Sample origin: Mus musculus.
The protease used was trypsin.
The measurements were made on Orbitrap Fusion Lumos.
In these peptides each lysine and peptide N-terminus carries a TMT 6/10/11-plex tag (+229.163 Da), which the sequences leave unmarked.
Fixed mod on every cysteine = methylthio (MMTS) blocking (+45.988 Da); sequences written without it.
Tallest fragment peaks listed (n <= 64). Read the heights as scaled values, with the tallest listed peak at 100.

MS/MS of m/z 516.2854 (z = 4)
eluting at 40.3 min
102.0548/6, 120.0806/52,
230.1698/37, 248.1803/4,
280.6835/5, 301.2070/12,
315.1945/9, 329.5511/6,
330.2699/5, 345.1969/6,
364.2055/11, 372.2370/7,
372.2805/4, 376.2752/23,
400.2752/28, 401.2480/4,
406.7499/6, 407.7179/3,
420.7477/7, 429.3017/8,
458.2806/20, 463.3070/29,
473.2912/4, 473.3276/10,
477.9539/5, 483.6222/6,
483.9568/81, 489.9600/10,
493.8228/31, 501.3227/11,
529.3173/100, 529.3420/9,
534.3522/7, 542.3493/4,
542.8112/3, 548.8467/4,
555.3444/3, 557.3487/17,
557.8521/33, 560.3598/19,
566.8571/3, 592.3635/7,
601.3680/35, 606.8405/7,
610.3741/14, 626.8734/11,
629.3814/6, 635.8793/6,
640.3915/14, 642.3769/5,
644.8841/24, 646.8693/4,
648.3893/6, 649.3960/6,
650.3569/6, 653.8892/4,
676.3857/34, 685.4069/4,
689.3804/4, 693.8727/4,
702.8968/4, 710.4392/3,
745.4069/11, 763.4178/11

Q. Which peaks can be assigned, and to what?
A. {"102.0548": "imm E", "120.0806": "imm F", "230.1698": "whole tag", "280.6835": "y3 2+", "301.2070": "b1", "315.1945": "y4-H3PO4 2+", "372.2805": "a2", "376.2752": "y1", "400.2752": "b2", "429.3017": "AK internal", "463.3070": "y2", "493.8228": "y5-H3PO4 2+", "501.3227": "a3", "529.3173": "b3", "529.3420": "y6-H3PO4 2+", "542.3493": "y3-H2O", "542.8112": "y5 2+", "557.8521": "y7-H3PO4 2+", "560.3598": "y3", "601.3680": "y8-H3PO4 2+", "606.8405": "y7 2+", "629.3814": "y4-H3PO4", "644.8841": "y9-H3PO4 2+", "648.3893": "a4", "650.3569": "y8 2+", "676.3857": "b4", "693.8727": "y9 2+", "702.8968": "b10-H3PO4 2+", "745.4069": "b5-H2O", "763.4178": "b5"}

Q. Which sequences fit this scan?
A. AVEFSSGAKS[Phospho]PSK
Confidence in the match: firm, 99%